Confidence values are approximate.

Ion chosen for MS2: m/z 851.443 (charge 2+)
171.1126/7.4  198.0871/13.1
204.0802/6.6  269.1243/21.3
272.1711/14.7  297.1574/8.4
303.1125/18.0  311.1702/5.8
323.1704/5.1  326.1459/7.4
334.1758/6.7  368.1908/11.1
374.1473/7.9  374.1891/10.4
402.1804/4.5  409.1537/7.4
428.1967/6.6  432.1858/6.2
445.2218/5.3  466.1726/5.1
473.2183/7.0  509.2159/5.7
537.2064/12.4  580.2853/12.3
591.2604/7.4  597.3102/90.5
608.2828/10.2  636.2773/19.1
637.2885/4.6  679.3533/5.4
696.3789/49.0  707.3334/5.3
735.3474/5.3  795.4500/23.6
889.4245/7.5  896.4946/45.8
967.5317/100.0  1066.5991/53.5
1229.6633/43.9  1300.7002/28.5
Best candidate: LAGC(cam)AYVATVVPNNPR
Certainty: 99%
Chemical formula: C74H120N22O22S
Theoretical neutral mass: 1700.8668 Da
Matched intensity: 77%
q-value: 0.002
Measured neutral mass: 1700.871 Da
Order taken from the database: L1-C4, P12-N14, P15-R16
Annotation: 967.53 (y9), 597.31 (y5), 1066.60 (y10), 696.38 (y6), 896.49 (y8), 1229.66 (y11), 1300.70 (y12), 795.45 (y7), 636.28 (b6), 272.17 (y2), 580.29 (y5-NH3), 608.28 (a6), 889.42 (b9-H2O), 171.11 (int. VA), 326.15 (int. PNN), 473.22 (b5), 334.18 (int. AYV), 311.17 (int. VPN), 679.35 (y6-NH3), 445.22 (a5), 735.35 (b7), 402.18 (b4)

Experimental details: Species: Nitrospira marina Nb-295. Sample details: strain: Nb-295; material: cells. enzyme=trypsin. Instrument = Q Exactive.